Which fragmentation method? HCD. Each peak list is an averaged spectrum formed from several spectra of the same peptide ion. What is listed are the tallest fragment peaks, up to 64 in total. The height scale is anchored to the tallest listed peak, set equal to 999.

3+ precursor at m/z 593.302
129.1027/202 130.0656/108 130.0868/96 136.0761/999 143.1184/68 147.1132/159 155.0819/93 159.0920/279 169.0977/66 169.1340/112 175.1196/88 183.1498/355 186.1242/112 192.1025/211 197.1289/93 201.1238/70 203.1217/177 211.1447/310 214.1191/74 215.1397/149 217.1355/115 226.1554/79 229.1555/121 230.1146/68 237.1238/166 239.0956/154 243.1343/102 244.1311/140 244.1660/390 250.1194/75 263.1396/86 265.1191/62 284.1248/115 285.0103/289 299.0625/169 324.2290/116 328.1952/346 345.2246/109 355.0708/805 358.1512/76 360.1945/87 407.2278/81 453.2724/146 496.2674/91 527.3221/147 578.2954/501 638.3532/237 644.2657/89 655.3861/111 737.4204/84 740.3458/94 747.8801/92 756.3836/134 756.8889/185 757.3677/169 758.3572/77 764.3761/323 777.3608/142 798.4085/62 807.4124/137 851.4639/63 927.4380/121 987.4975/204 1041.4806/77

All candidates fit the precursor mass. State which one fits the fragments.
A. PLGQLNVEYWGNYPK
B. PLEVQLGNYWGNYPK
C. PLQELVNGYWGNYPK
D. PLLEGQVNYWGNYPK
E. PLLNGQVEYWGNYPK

Answer: D

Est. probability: 99%
Identified fragments: 136.0761 is imm Y; 578.2954 is y5+; 244.1660 is y2+; 183.1498 is a2+; 764.3761 is y6+; 211.1447 is b2+; 159.0920 is imm W; 638.3532 is b6+; 129.1027 is y1-H2O+; 147.1132 is y1+; 453.2724 is b4+; 927.4380 is y7+; 324.2290 is b3+; 130.0868 is y1-NH3+; 737.4204 is b7+; 407.2278 is y3+; 226.1554 is y2-H2O+; 1041.4806 is y8+; 358.1512 is internal WGN; 851.4639 is b8+